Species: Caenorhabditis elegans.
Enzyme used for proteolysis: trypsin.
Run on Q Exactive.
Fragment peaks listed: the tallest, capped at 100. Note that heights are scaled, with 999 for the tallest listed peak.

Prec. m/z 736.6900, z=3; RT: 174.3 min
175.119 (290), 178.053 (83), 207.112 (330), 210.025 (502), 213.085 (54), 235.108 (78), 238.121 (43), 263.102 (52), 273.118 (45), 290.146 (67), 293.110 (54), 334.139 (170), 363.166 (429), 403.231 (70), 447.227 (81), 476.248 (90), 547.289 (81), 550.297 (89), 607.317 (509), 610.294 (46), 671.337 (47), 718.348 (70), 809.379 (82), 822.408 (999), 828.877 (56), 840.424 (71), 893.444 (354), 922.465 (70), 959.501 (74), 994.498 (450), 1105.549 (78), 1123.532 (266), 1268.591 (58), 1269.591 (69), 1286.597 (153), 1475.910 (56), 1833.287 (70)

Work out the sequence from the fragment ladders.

Precursor m/z = 736.6900, charge = 3+, neutral mass = 2207.048 Da.

Reading from the C-terminal end, the y series starts at water plus a proton (19.018):
y1 175.119: +156.101 = R
y2 290.146: +115.027 = D
y3 403.231: +113.085 = L/I
y4 550.297: +147.066 = F
y5 607.317: +57.020 = G
y7 822.408: +215.091 = tentatively N + T, or Q + S, order unknown
y8 893.444: +71.036 = A
y9 994.498: +101.054 = T
y10 1123.532: +129.034 = E
y11 1286.597: +163.065 = Y
Delta mass, final y ion to intact peptide (MH+): 921.46 = an unassigned stretch

b ladder, read from the N-terminal end, beginning with a proton (1.007):
b2 235.108: +234.101 = tentatively A + Y, or F + S, or H + P, order unknown
b3 363.166: +128.058 = Q
b4 476.248: +113.082 = L/I
b5 547.289: +71.041 = A
b7 809.379: +262.090 = tentatively D + F, or M + M, order unknown
b8 922.465: +113.086 = L/I

Result: <gap 234.101>QLA<gap 262.090>LYETA<gap 215.091>GFLDR, incomplete where a mass is shown. Leu and Ile weigh the same, so both are written L.

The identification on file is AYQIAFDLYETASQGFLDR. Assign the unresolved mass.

AY accounts for the 234.101 gap (calc. 234.100).
FD accounts for the 262.090 gap (calc. 262.095).
SQ accounts for the 215.091 gap (calc. 215.091).
The peptide's calculated mass is 2207.053 Da.

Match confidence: 0.99
Peak annotations: y1 = 175.119 | y2 = 290.146 | y3 = 403.231 | y4 = 550.297 | y5 = 607.317 | y7 = 822.408 | y8 = 893.444 | y8++ = 447.227 | y9 = 994.498 | y10 = 1123.532 | y11 = 1286.597 | b2 = 235.108 | b3 = 363.166 | b4 = 476.248 | b5 = 547.289 | b7 = 809.379 | b8 = 922.465 | y2-NH3 = 273.118 | y6-NH3 = 718.348 | y11-H2O = 1268.591 | a2 = 207.112 | int FD = 263.102 | int YE = 293.110 | int AFD = 334.139 | y11-H2O 13C = 1269.591